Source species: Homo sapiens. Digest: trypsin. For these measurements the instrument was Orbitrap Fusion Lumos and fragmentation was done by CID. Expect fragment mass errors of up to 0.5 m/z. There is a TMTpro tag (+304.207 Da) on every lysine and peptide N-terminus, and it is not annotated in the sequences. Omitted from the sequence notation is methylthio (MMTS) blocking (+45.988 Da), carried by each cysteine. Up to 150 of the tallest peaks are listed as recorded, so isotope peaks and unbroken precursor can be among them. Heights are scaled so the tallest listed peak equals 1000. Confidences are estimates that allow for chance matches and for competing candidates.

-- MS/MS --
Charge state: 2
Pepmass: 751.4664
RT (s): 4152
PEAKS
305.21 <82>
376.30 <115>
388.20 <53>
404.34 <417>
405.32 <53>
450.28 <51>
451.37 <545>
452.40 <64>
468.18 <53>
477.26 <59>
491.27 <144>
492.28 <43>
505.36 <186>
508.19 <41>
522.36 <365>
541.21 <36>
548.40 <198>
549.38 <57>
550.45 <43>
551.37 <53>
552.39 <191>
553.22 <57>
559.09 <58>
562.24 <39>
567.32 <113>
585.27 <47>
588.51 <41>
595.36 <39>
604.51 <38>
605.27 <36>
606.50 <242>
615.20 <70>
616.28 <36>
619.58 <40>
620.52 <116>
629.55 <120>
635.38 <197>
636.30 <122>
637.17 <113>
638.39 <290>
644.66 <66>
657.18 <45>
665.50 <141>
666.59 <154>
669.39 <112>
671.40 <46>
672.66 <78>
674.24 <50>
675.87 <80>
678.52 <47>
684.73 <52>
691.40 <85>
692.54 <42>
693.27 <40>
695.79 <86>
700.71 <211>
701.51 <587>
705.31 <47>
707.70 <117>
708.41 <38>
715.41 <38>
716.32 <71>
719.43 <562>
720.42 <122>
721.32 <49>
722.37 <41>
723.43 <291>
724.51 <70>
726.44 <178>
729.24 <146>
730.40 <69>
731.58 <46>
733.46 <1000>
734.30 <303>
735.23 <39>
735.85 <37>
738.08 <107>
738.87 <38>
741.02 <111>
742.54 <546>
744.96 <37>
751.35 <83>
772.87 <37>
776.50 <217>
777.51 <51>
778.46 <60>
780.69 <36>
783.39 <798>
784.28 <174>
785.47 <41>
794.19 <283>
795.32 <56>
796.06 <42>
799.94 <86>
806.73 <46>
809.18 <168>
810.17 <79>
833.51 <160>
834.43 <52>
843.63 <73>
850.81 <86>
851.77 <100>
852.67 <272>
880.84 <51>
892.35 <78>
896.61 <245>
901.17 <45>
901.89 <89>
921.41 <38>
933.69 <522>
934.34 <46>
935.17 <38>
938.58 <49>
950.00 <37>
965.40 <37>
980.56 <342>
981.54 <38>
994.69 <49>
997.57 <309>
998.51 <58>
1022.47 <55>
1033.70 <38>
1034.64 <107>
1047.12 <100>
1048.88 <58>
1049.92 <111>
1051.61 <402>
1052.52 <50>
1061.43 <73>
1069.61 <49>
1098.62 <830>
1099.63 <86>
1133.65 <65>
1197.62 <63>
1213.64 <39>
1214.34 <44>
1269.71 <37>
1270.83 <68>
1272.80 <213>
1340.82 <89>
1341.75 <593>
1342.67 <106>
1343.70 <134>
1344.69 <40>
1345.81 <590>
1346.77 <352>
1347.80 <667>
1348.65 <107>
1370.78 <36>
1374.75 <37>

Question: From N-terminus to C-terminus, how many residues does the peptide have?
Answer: It contains 9 residues.

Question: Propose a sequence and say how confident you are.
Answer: VTTLGGFAK
Reliability: near certain, 99%

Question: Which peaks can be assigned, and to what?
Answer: y8 1098.62; y5 783.39; b4-18 701.51; b4 719.43; prec-18^2 742.54; y1 451.37; b1 404.34; b8 1051.61; y2 522.36; b7 980.56; y7 997.57; y6 896.61; b3 606.50; b5 776.50; b2 505.36; y4 726.44; y5 isotope 784.28; b6 833.51; b4 isotope 720.42; a1 376.30; y3 669.39; y8 isotope 1099.63; y1 isotope 452.40; a2 477.26; y7 isotope 998.51; b1 isotope 405.32; b6 isotope 834.43; b5 isotope 777.51; b8 isotope 1052.52; b7 isotope 981.54; b8-18 1033.70